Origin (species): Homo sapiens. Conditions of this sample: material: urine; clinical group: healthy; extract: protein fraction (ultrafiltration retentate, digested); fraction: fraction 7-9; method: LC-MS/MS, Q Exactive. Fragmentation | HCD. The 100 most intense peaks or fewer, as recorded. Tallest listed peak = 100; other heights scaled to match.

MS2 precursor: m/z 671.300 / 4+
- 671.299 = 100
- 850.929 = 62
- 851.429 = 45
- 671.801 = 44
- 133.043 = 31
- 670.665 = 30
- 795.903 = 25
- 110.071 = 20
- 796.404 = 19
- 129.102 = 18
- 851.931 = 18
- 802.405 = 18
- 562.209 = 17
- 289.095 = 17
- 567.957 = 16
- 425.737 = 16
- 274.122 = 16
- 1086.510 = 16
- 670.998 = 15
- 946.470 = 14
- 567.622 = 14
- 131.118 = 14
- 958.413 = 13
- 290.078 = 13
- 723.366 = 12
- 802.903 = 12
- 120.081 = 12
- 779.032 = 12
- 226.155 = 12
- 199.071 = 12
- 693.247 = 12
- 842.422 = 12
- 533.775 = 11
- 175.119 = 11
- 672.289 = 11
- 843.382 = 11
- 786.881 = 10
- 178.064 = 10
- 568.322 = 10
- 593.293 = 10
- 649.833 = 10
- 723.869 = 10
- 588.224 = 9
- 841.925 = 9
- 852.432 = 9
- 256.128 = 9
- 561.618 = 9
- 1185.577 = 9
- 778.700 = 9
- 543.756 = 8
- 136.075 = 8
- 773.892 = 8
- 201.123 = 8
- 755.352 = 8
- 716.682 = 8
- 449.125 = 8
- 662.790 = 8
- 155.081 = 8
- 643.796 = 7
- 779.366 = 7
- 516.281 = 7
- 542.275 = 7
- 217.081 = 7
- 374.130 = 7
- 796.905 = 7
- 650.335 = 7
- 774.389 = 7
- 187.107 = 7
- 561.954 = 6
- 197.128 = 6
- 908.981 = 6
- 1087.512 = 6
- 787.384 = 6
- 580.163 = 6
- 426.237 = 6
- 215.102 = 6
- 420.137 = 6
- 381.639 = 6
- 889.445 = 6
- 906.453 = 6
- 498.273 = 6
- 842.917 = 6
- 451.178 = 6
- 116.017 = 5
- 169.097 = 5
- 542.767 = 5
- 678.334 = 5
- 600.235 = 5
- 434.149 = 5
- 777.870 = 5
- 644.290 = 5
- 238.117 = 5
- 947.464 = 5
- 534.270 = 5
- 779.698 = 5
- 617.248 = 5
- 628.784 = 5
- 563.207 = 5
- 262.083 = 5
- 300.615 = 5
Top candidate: LC(cam)C(cam)QMC(cam)EPGTFLVKDC(cam)DQHRK - 99%
Mods: carbamidomethylation on C2, carbamidomethylation on C3, carbamidomethylation on C6 and carbamidomethylation on C16; Chemical formula: C109H176N34O35S5; Bond coverage: 14 of 20; Protein: CD27 antigen (CD27, P26842); Observed mass: 2681.171 Da; Stretches of unproven order: L1-C2, C6-E7, C16-D17, Q18-K21
Matched peaks: y4 = 568.32, y6 = 843.38, y7 = 958.41, y8 = 1086.51, y8++ = 543.76, y9 = 1185.58, y9++ = 593.29, y10++ = 649.83, y11++ = 723.37, y12++ = 773.89, y13++ = 802.41, y14++ = 850.93, y14+++ = 567.62, b2 = 274.12, b3 = 434.15, b4 = 562.21, b5 = 693.25, y1-H2O = 129.10, y14-H2O++ = 841.93, y14-NH3++ = 842.42, y15-H2O++ = 906.45, precursor++++ = 671.30, internal-PGT-H2O = 238.12, internal-PGT = 256.13, internal-C(cam)QM = 420.14, internal-C(cam)C(cam)Q = 449.13, internal-PGTFL = 516.28, internal-C(cam)C(cam)QM = 580.16, imm H = 110.07, imm F = 120.08, imm C(cam) = 133.04, b4 iso1 = 563.21, y14+++ iso1 = 567.96, y10++ iso1 = 650.34, y11++ iso1 = 723.87, y12++ iso1 = 774.39, y13++ iso1 = 802.90, y14-NH3++ iso1 = 842.92, y14++ iso1 = 851.43, y14++ iso2 = 851.93, y14++ iso3 = 852.43, y8 iso1 = 1087.51